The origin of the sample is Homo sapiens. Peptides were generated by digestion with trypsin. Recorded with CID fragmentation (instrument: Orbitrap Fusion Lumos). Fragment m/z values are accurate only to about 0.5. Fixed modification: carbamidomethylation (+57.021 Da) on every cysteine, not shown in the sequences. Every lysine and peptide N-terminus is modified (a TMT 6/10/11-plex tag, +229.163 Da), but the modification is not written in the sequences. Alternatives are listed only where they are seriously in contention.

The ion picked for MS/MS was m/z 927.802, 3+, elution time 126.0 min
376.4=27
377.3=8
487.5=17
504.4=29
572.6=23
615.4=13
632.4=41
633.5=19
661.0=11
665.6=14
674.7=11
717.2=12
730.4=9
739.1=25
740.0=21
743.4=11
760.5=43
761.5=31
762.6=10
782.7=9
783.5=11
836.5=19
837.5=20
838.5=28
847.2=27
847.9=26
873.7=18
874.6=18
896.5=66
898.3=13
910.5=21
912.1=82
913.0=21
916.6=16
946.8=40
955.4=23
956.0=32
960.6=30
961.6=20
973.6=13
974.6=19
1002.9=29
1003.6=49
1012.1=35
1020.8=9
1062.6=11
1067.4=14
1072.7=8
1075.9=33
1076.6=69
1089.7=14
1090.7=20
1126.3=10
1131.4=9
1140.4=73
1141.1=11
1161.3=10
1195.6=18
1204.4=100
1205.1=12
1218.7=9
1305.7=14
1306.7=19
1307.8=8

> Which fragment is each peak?
376.4 [y(1)], 504.4 [y(2)], 632.4 [y(3)], 760.5 [y(4)], 873.7 [y(5)], 960.6 [y(6)], 1089.7 [y(7)], 1218.7 [y(8)], 1305.7 [y(9)], 836.5 [b(5)], 487.5 [b(6)²⁺], 674.7 [b(9)²⁺], 739.1 [b(10)²⁺], 782.7 [b(11)²⁺], 847.2 [b(12)²⁺], 1075.9 [b(16)²⁺], 615.4 [y(3)-NH3], 1072.7 [y(7)-NH3], 665.6 [b(9)-H2O²⁺], 973.6 [b(6) or y(14)²⁺], 377.3 [y(1) 13C], 633.5 [y(3) 13C], 961.6 [y(6) 13C]

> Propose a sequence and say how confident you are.
* GWSYIHSTWESEESLQQQK, probability 0.99

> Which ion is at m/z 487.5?
The peak at m/z 487.5 is the ion b(6)²⁺, which here means the first 6 residues (GWSYIH), charge 2+.